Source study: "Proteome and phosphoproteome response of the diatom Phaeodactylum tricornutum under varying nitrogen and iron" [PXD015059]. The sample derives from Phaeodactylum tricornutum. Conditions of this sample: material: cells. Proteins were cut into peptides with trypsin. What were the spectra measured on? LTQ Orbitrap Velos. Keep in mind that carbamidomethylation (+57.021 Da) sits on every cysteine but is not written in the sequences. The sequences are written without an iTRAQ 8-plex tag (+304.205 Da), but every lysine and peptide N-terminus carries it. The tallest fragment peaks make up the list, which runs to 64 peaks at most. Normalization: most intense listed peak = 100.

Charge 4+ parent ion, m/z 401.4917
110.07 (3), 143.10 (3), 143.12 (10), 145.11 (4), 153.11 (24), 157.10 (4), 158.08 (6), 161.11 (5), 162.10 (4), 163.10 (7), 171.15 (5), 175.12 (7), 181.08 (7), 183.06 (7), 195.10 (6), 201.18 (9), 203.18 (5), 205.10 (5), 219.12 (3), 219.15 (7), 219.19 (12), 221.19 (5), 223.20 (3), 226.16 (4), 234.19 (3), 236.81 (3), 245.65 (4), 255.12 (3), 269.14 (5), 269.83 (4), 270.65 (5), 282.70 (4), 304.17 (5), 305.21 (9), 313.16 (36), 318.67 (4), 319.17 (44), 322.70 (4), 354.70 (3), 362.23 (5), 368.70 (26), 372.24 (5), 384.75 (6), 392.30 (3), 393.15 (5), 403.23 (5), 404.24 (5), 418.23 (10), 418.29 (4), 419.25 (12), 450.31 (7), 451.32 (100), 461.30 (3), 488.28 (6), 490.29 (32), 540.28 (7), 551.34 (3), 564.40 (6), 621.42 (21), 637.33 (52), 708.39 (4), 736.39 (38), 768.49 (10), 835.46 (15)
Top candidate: GGAM[Oxidation]VVFGIK (confidence 0.99)
Calculated mass: 1601.9425 Da | Mass error: -3.0 ppm | Cleavages seen: 9 of 9 | Protein: O-acetylhomoserine (PHATRDRAFT_50964, B7G117) | Species: Phaeodactylum tricornutum
Annotated peaks:
110.07 3 ?
143.10 3 ?
143.12 10 ?
145.11 4 ?
153.11 24 ?
157.10 4 ?
158.08 6 ?
161.11 5 ?
162.10 4 ?
163.10 7 ?
171.15 5 ?
175.12 7 ?
181.08 7 ?
183.06 7 ?
195.10 6 ?
201.18 9 ?
203.18 5 ?
205.10 5 FG internal
219.12 3 ?
219.15 7 ?
219.19 12 ?
221.19 5 ?
223.20 3 ?
226.16 4 y1²⁺
234.19 3 ?
236.81 3 ?
245.65 4 ?
255.12 3 ?
269.14 5 ?
269.83 4 ?
270.65 5 ?
282.70 4 y2²⁺
304.17 5 VFG internal
305.21 9 cleaved tag
313.16 36 ?
318.67 4 ?
319.17 44 ?
322.70 4 ?
354.70 3 ?
362.23 5 b1
368.70 26 ?
372.24 5 ?
384.75 6 y4²⁺
392.30 3 ?
393.15 5 ?
403.23 5 VVFG internal
404.24 5 ?
418.23 10 ?
418.29 4 ?
419.25 12 b2
450.31 7 ?
451.32 100 y1
461.30 3 ?
488.28 6 ?
490.29 32 b3
540.28 7 ?
551.34 3 ?
564.40 6 y2
621.42 21 y3
637.33 52 b4
708.39 4 a5
736.39 38 b5
768.49 10 y4
835.46 15 b6